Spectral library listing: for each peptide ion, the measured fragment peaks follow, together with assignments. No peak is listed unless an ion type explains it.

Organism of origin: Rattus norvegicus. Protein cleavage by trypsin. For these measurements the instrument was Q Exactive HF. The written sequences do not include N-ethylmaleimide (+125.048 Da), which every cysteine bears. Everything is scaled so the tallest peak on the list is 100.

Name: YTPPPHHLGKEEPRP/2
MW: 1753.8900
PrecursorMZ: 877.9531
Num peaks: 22
237.124 3 a2
369.224 25 y3
429.220 3 int. PPPH
498.271 3 y4
566.286 4 int. PPPHH
600.316 6 y10++
639.836 4 y11-H2O++
648.844 22 y11++
679.365 2 int. PPPHHL
697.369 34 y12++
745.895 100 y13++
796.421 3 y14++
812.419 7 y7
868.944 14 parent-H2O++
925.505 6 y8
1062.558 7 y9
1199.619 4 y10
1296.676 15 y11
1386.668 4 b12
1393.730 18 y12
1490.773 3 y13
1491.767 3 y13 isotope
Certainty: 99%